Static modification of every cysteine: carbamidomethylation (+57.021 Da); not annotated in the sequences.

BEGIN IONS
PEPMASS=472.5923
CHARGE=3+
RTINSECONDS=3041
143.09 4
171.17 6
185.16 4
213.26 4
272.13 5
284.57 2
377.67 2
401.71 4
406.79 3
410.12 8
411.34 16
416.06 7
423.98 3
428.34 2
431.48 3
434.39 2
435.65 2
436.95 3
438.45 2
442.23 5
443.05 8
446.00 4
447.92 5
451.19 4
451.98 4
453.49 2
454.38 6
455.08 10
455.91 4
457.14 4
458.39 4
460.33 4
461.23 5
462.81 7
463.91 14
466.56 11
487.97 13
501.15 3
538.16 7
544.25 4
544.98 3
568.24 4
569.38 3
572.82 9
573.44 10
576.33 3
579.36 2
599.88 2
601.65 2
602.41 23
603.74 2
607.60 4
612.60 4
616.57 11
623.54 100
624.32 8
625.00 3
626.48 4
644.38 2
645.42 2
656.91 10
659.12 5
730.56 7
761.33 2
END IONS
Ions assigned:
* 568.24 = y5+
* 487.97 = y8++
* 572.82 = y10++
* 623.54 = y11++
* 171.17 = b2+
* 272.13 = b3+
* 442.23 = b5+
* 143.09 = a2+
* 466.56 = prec-H2O+++
Best candidate: GITGLGYWHNGLK
Chance of being right: 0.99
Molecular formula: C66H98N18O17; Precursor error: +13.6 ppm; Bonds covered: 4 of 12; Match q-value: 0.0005; Measured neutral mass: 1414.755 Da; Residues whose order the peaks leave open: G1-I2, G4-L5, G6-W8, H9-K13

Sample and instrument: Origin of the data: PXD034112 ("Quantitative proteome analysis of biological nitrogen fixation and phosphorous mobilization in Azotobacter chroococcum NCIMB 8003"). Sample conditions: organism: Azotobacter chroococcum; strain: NCIMB 8003; material: cells. The sample was digested using trypsin. Note that the data were acquired on Orbitrap Fusion with CID fragmentation. Fragment tolerance: 0.5 m/z.